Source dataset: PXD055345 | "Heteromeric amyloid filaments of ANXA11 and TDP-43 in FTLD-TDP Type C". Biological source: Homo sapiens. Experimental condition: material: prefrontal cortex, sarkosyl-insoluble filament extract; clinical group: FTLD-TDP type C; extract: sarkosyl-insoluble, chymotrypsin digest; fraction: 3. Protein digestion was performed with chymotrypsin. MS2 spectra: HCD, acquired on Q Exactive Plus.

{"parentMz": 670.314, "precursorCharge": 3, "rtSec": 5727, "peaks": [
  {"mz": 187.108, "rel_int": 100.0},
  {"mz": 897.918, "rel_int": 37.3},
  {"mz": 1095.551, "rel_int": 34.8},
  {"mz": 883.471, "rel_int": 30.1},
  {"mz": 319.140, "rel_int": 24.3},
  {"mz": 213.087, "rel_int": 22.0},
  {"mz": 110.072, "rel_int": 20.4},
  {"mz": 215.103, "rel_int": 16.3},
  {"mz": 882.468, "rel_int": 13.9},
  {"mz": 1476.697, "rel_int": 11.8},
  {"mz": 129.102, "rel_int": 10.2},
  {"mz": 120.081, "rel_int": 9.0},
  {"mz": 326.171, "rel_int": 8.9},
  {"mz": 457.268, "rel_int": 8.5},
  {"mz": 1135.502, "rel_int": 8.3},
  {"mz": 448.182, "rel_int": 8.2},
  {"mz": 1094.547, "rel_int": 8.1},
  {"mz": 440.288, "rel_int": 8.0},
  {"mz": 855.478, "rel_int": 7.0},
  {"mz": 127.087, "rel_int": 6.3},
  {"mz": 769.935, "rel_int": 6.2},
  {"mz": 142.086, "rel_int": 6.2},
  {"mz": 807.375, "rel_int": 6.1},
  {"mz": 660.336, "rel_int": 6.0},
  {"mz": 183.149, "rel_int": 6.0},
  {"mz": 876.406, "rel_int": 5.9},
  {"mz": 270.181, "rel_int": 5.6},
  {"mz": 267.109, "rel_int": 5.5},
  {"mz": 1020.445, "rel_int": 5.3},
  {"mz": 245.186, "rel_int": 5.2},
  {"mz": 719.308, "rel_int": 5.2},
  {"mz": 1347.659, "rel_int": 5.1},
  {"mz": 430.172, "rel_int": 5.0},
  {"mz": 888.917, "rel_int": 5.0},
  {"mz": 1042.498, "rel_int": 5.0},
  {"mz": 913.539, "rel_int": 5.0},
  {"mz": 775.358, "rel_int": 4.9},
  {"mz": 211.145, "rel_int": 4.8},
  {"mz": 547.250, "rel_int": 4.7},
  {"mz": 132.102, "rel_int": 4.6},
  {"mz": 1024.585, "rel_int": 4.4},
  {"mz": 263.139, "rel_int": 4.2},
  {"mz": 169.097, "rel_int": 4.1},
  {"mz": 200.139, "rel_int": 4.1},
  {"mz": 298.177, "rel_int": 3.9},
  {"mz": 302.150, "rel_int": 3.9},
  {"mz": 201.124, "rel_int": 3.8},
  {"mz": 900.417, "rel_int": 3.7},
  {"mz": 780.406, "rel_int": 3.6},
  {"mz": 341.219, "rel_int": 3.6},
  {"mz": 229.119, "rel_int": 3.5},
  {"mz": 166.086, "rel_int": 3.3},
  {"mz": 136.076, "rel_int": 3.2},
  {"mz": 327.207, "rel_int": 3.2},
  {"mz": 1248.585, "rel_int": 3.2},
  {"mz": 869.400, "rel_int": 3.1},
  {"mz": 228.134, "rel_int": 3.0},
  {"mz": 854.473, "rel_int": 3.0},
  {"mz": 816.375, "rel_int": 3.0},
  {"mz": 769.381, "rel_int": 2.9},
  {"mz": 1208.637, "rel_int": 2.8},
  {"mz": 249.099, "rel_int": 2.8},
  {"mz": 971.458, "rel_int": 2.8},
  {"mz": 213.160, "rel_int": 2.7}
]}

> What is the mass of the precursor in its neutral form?
Multiplying (m/z − 1.00728) by 3 gives a neutral mass of 2007.920 Da.

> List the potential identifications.
1. DVGGGERFDSLTDLVEHY: 99%

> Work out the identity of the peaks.
imm H 110.072, imm F 120.081, imm Y 136.076, a2 187.108, internal SL 201.124, internal LV 213.160, b2 215.103, internal DL 229.119, internal EH-H2O 249.099, internal EH 267.109, y2 319.140, y3-H2O 430.172, y3 448.182, y4 547.250, y5 660.336, y6 775.358, y15^2 869.400, y7 876.406, y16-H2O^2 888.917, y16^2 897.918, b10 1020.445

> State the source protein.
Tyrosine-protein phosphatase non-receptor type 11 (PTPN11, Q06124), residues 180 to 197.

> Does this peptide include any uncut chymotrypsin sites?
Missed cleavages: 3; C-terminal to F8, L11 and L14.